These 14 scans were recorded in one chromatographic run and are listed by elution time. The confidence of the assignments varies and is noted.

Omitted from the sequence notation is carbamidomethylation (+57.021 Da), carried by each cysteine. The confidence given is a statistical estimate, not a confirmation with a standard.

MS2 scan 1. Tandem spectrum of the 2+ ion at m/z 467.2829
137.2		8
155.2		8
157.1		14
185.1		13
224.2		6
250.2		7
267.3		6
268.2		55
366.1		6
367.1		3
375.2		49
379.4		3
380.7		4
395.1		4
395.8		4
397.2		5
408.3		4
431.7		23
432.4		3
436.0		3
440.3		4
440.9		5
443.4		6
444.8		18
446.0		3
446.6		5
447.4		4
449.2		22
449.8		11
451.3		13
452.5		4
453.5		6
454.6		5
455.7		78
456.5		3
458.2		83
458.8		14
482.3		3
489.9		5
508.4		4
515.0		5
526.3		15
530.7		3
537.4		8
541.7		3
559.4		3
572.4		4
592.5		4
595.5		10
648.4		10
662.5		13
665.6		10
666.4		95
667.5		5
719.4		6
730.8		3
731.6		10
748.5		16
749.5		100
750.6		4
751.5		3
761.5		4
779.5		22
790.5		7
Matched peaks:
y1: 155.2
y2: 268.2
y3: 397.2
y4: 526.3
y5: 662.5
y6: 749.5
y6++: 375.2
y7++: 431.7
b2: 185.1
b4: 408.3
b5: 537.4
b6: 666.4
b7: 779.5
y1-H2O: 137.2
y4-H2O: 508.4
b6-H2O: 648.4
b7-H2O: 761.5
a2: 157.1
parent-H2O++: 458.2
b6 isotope: 667.5
y6 isotope: 750.6
ID: ALSK[Label:13C(6)15N(2)]EEIK[Label:13C(6)15N(2)]
Assignment confidence: 0.99
Close rivals: none in contention
Matched intensity: 61%; Precursor neutral mass: 932.551 Da; Order not fixed by the main ion series: none

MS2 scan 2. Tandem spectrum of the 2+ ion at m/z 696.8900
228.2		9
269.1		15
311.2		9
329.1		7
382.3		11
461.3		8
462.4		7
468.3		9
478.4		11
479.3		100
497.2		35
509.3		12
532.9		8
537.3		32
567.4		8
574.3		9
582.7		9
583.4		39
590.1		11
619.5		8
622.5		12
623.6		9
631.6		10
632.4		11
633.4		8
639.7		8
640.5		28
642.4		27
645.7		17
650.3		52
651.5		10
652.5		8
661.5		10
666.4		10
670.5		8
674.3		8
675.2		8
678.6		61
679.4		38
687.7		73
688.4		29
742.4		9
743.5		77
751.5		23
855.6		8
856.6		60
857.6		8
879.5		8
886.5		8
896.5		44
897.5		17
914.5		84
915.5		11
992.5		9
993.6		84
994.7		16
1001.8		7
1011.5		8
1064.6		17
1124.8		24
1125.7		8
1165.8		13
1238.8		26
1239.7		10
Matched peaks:
y2: 269.1
y4: 479.3
y5: 642.4
y6: 743.5
y7: 856.6
y8: 993.6
y8++: 497.2
y9: 1064.6
y9++: 532.9
y10: 1165.8
y10++: 583.4
y11++: 640.5
b2: 228.2
b3: 329.1
b5: 537.3
b6: 650.3
b7: 751.5
b8: 914.5
b9: 1011.5
b10: 1124.8
b11: 1238.8
y4-H2O: 461.3
b3-H2O: 311.2
b6-H2O: 632.4
b8-H2O: 896.5
a5: 509.3
a8: 886.5
y3 or b4-H2O: 382.3
parent-H2O++: 687.7
b6 isotope: 651.5
y7 isotope: 857.6
b8 isotope: 915.5
y8 isotope: 994.7
b10 isotope: 1125.7
b11 isotope: 1239.7
ID: LNTAHITYPLNK[Label:13C(6)15N(2)]
Assignment confidence: 0.99
Close rivals: none in contention
Matched intensity: 73%; Precursor neutral mass: 1391.765 Da; Order not fixed by the main ion series: none

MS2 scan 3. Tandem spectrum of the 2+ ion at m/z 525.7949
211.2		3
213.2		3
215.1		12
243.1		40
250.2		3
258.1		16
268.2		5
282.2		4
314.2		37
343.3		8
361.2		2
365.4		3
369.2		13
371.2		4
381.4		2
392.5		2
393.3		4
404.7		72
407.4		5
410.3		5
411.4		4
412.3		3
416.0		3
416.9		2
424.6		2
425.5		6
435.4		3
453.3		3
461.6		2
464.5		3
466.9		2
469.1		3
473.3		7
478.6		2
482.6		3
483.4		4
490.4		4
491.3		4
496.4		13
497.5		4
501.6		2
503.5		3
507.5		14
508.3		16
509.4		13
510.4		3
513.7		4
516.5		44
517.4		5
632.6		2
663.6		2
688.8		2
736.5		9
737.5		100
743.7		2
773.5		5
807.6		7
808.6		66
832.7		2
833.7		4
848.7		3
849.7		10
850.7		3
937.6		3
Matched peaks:
y7: 737.5
y7++: 369.2
y8: 808.6
y8++: 404.7
y9: 937.6
b2: 243.1
b3: 314.2
b4-H2O: 393.3
a2: 215.1
a5: 496.4
parent-H2O++: 516.5
ID: IEAPIPGTSR[Label:13C(6)15N(4)]
Assignment confidence: 0.55
Close rivals: none in contention
Precursor neutral mass: 1049.575 Da

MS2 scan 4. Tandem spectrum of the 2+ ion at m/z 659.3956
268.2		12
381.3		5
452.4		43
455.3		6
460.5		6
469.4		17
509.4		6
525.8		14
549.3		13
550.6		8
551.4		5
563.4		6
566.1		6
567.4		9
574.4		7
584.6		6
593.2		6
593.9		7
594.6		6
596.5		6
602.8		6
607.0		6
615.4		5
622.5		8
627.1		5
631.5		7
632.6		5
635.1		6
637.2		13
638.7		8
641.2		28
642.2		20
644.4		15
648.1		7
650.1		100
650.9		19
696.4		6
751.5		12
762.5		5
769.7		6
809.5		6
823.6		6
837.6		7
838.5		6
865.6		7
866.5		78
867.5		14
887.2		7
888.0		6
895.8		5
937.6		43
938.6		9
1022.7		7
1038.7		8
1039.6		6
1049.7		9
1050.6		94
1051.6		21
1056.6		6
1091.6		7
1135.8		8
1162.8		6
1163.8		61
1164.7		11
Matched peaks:
y2: 268.2
y4: 452.4
y5: 567.4
y6: 696.4
y7: 809.5
y8: 937.6
y9: 1038.7
b4: 509.4
b5: 622.5
b6: 751.5
b7: 866.5
b9: 1050.6
b9++: 525.8
b10: 1163.8
y5-H2O: 549.3
a9: 1022.7
a10: 1135.8
y8++ or b8++: 469.4
parent-H2O++: 650.1
b7 isotope: 867.5
y8 isotope: 938.6
y9 isotope: 1039.6
b9 isotope: 1051.6
b10 isotope: 1164.7
ID: LR[Label:13C(6)15N(4)]TQIEDALIK[Label:13C(6)15N(2)]
Assignment confidence: 0.98
Close rivals: none in contention
Matched intensity: 66%; Precursor neutral mass: 1316.777 Da; Order not fixed by the main ion series: L1-R2, A8-L9

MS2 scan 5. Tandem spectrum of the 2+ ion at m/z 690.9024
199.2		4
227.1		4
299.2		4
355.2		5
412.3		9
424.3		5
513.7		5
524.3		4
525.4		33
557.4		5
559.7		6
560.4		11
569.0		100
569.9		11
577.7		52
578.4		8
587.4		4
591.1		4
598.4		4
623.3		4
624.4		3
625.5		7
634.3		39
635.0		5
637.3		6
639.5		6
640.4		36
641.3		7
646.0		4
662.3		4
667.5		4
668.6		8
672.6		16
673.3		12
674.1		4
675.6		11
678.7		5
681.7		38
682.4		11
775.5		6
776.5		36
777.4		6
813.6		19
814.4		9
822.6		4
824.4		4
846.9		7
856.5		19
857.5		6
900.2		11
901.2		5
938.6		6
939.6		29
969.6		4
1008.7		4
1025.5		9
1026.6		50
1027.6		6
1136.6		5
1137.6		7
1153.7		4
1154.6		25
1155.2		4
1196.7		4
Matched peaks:
y2: 299.2
y3: 412.3
y4: 525.4
y5: 640.4
y6: 776.5
y7: 939.6
y8: 1026.6
y9: 1154.6
y9++: 577.7
y10++: 634.3
b2: 227.1
b3: 355.2
b7: 856.5
b8: 969.6
b10: 1196.7
y5-NH3: 623.3
y8-H2O: 1008.7
y9-H2O: 1136.6
y9-NH3: 1137.6
y9-H2O++: 569.0
b4-H2O: 424.3
b5-H2O: 587.4
a2: 199.2
parent-H2O++: 681.7
y5 isotope: 641.3
y6 isotope: 777.4
b7 isotope: 857.5
y8 isotope: 1027.6
ID: IIQSYK[Label:13C(6)15N(2)]DIINR[Label:13C(6)15N(4)]
Assignment confidence: 0.99
Close rivals: none in contention
Matched intensity: 68%; Precursor neutral mass: 1379.790 Da; Order not fixed by the main ion series: none

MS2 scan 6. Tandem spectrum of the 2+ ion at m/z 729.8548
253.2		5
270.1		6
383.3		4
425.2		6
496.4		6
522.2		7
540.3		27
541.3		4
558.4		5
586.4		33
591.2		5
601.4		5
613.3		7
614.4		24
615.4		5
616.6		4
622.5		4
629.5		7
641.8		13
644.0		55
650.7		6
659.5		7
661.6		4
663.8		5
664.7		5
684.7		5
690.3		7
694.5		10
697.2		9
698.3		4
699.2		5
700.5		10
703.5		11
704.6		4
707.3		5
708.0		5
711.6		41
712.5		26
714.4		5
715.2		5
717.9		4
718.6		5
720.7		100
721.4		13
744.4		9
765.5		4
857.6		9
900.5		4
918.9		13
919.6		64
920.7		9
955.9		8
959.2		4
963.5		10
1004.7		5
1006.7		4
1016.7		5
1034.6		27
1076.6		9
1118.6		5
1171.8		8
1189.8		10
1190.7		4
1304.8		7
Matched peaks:
y3: 383.3
y4: 496.4
y5: 659.5
y7: 919.6
y8: 1034.6
y9++: 586.4
b4: 425.2
b5: 540.3
b8: 963.5
b9: 1076.6
b10: 1189.8
b11: 1304.8
y2-NH3: 253.2
y8-H2O: 1016.7
b5-H2O: 522.2
b11-H2O++: 644.0
parent-H2O++: 720.7
b5 isotope: 541.3
y7 isotope: 920.7
b10 isotope: 1190.7
ID: GTEHDPYYLLDK[Label:13C(6)15N(2)]
Assignment confidence: 0.99
Close rivals: none in contention
Matched intensity: 53%; Precursor neutral mass: 1457.695 Da; Order not fixed by the main ion series: G1-E3, P6-Y7

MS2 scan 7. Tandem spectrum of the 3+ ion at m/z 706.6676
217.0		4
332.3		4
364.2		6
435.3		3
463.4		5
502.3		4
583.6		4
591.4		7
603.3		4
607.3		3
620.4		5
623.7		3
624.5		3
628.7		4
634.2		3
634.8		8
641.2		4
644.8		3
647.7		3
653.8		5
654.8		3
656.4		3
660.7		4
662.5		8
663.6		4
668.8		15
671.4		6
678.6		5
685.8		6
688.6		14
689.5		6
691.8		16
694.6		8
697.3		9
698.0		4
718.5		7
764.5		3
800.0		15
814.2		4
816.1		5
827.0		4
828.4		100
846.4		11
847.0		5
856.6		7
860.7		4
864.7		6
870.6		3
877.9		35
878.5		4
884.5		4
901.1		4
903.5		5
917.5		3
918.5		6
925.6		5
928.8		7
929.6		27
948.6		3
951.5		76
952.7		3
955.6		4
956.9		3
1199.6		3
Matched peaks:
y10++: 603.3
y11++: 668.8
y12++: 718.5
y13++: 800.0
y14++: 828.4
y15++: 877.9
y16++: 951.5
b2: 217.0
b3: 364.2
b4: 463.4
b5-H2O: 502.3
ID: SEFVGYVMQNPNHMISEK[Label:13C(6)15N(2)]
Assignment confidence: 0.90
Close rivals: none in contention
Matched intensity: 48%; Precursor neutral mass: 2116.981 Da; Order not fixed by the main ion series: S1-E2, Q9-K18

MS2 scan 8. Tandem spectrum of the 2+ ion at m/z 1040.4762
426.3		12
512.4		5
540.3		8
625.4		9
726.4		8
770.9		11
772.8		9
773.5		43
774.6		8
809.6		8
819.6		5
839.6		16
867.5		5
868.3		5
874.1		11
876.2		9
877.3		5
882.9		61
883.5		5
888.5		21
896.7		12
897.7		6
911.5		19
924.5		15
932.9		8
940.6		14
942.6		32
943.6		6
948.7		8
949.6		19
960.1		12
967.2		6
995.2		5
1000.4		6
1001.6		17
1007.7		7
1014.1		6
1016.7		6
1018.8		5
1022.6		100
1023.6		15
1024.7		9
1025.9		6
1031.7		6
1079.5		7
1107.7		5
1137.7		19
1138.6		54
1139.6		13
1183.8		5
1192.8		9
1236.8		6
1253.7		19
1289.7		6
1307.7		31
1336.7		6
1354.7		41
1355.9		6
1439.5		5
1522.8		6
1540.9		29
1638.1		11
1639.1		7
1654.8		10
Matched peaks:
y3: 426.3
y6: 773.5
y7: 888.5
y8: 1001.6
y9: 1138.6
y10: 1253.7
y11: 1354.7
y12: 1540.9
y13++: 839.6
y14++: 882.9
y15++: 940.6
b5: 540.3
b6: 726.4
b8: 942.6
b9: 1079.5
b10: 1192.8
b11: 1307.7
b14: 1654.8
b16++: 948.7
y10-NH3: 1236.8
y11-H2O: 1336.7
y12-H2O: 1522.8
y14-H2O++: 874.1
b7-H2O: 809.6
b8-H2O: 924.5
b11-H2O: 1289.7
a5: 512.4
parent-H2O++: 1031.7
y6 isotope: 774.6
b8 isotope: 943.6
y9 isotope: 1139.6
y11 isotope: 1355.9
ID: SIDSHWTDHIDTMDQLR[Label:13C(6)15N(4)]
Assignment confidence: 0.99
Close rivals: none in contention
Matched intensity: 60%; Precursor neutral mass: 2078.938 Da; Order not fixed by the main ion series: S1-I2, T12-D14, Q15-L16

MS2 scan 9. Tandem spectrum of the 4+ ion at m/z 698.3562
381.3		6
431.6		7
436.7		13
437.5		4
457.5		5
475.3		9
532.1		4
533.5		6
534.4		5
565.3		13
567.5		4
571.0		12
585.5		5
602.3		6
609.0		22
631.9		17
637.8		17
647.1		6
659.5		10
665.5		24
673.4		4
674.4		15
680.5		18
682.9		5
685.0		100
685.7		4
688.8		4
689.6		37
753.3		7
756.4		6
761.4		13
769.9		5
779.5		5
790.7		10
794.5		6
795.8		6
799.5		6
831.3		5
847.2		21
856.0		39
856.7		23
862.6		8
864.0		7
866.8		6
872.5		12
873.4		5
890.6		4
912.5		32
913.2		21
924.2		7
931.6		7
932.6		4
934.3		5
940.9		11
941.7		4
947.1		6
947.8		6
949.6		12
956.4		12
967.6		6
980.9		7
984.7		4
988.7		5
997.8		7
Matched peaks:
y9: 967.6
y17++: 931.6
b15++: 856.0
b16++: 912.5
b16+++: 609.0
b17++: 956.4
b17+++: 637.8
y7-H2O: 761.4
b14-H2O++: 790.7
b15-H2O++: 847.2
y12-H2O++ or b17-H2O+++: 631.9
ID: SK[Label:13C(6)15N(2)]LHLNDLHDSEISLISTSGTFSDR[Label:13C(6)15N(4)]
Assignment confidence: 0.99
Close rivals: none in contention
Matched intensity: 27%; Precursor neutral mass: 2789.396 Da; Order not fixed by the main ion series: S1-L8, H9-L15, T18-R25

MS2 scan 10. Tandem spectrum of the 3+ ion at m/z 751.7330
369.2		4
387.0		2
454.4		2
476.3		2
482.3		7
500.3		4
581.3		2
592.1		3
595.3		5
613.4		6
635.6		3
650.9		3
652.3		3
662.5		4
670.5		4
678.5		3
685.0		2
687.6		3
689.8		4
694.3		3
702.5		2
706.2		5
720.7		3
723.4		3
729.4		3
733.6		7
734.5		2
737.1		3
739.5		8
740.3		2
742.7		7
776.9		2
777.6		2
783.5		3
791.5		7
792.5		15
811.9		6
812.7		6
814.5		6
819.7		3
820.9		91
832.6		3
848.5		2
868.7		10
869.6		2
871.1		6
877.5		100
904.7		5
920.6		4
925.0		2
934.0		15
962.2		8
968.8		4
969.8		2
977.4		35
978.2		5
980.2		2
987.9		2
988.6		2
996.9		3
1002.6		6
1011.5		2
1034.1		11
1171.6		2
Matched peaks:
y13++: 792.5
y14++: 820.9
y15++: 877.5
y16++: 934.0
y17++: 977.4
y18++: 1034.1
b4: 387.0
b5: 500.3
b6: 613.4
b7: 670.5
y7-H2O: 920.6
y15-H2O++: 868.7
b4-H2O: 369.2
b5-H2O: 482.3
b8-H2O: 723.4
ID: GEISIIGATTQDEYR[Label:13C(6)15N(4)]NNILK[Label:13C(6)15N(2)]
Assignment confidence: 0.90
Close rivals: none in contention
Matched intensity: 64%; Precursor neutral mass: 2252.177 Da; Order not fixed by the main ion series: G1-E2, A8-K20

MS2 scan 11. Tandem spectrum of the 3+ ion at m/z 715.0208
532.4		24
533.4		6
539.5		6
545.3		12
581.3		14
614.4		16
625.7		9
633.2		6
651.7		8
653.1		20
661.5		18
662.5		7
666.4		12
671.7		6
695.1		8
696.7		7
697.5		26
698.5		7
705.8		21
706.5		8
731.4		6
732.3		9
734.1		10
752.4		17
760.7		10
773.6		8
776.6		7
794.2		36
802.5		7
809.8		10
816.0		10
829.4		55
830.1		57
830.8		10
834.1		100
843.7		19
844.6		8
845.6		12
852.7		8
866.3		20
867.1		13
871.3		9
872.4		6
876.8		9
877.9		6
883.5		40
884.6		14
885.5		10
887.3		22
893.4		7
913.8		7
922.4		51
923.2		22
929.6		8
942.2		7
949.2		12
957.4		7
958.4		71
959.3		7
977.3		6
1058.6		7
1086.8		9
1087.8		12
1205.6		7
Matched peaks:
y14++: 794.2
y15++: 843.7
y16++: 887.3
y17++: 922.4
y18++: 958.4
b7: 614.4
b11: 1058.6
ID: DIAASVGISEDALEPYGHYK[Label:13C(6)15N(2)]
Assignment confidence: 0.70
Close rivals: none in contention
Precursor neutral mass: 2142.041 Da

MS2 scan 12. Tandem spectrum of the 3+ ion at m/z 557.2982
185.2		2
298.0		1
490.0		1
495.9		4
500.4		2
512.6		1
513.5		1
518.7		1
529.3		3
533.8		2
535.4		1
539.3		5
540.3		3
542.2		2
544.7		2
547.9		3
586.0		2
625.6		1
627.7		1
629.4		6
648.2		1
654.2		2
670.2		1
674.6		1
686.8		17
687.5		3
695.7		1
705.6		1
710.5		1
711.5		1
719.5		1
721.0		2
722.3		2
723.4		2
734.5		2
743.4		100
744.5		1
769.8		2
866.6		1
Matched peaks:
y9++: 529.3
y11++: 629.4
y12++: 686.8
b11-H2O++: 544.7
y13++ or b14++: 743.4
ID: AIIDSLTTFSGIEHR[Label:13C(6)15N(4)]
Assignment confidence: 0.90
Close rivals: none in contention
Matched intensity: 68%; Precursor neutral mass: 1668.873 Da; Order not fixed by the main ion series: A1-I3, S5-L6, T7-R15

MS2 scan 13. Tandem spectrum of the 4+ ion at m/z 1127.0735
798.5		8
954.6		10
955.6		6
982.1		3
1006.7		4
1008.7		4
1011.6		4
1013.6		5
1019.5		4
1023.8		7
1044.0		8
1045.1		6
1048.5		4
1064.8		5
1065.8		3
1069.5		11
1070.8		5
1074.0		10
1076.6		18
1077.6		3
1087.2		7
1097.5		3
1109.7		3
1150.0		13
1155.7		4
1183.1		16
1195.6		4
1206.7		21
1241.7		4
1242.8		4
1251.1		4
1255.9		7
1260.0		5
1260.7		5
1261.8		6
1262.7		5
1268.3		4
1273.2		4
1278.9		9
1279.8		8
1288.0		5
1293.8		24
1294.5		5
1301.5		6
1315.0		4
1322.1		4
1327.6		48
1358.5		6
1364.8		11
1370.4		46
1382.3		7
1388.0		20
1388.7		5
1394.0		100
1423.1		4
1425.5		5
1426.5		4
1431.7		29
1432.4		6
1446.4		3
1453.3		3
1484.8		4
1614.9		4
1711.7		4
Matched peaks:
y24++: 1388.7
y30+++: 1150.0
y31+++: 1183.1
y32+++: 1206.7
y34+++: 1293.8
y35+++: 1327.6
y36+++: 1370.4
y37+++: 1394.0
y38+++: 1431.7
b18-H2O++: 954.6
ID: NVIAQTNFAVSTSETR[Label:13C(6)15N(4)]PVLTGVNWLIQENELICTATDSHR[Label:13C(6)15N(4)]
Assignment confidence: 0.85
Close rivals: none in contention
Matched intensity: 50%; Precursor neutral mass: 4504.265 Da; Order not fixed by the main ion series: N1-V2, N7-F8, S11-R16, P17-R40

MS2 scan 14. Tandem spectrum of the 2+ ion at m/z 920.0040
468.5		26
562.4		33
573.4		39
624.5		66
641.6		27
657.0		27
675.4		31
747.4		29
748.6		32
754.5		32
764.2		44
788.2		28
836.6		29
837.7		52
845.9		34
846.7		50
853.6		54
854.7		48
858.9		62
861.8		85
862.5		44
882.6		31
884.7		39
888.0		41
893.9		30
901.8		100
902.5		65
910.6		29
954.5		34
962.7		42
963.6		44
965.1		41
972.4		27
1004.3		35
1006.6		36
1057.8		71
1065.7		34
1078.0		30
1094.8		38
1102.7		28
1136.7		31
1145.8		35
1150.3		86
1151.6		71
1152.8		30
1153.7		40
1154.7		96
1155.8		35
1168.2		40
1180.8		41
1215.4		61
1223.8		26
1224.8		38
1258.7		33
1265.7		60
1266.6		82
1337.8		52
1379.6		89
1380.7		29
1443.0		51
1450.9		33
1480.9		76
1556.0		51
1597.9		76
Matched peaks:
y5: 624.5
y9: 1094.8
y10: 1223.8
y11: 1337.8
y12: 1450.9
y13: 1597.9
b9: 1102.7
b12: 1443.0
b13: 1556.0
b8-NH3: 972.4
ID: IQFLNEEDLINLIK[Label:13C(6)15N(2)]E
Assignment confidence: 0.99
Close rivals: none in contention
Matched intensity: 15%; Precursor neutral mass: 1837.993 Da; Order not fixed by the main ion series: I1-Q2, E7-L9, N11-L12, K14-E15

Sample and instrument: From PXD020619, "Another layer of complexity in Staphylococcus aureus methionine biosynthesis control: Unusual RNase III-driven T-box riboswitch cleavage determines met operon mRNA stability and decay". Biological source: Staphylococcus aureus subsp. aureus str. Newman. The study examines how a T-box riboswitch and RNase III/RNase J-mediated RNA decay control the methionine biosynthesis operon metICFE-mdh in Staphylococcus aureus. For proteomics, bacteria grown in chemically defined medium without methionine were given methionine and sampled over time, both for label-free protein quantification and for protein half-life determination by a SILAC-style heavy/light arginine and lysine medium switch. The sample was digested using trypsin. The experiment used CID for fragmentation. Fragments were measured at unit resolution, so match them within 0.5 m/z.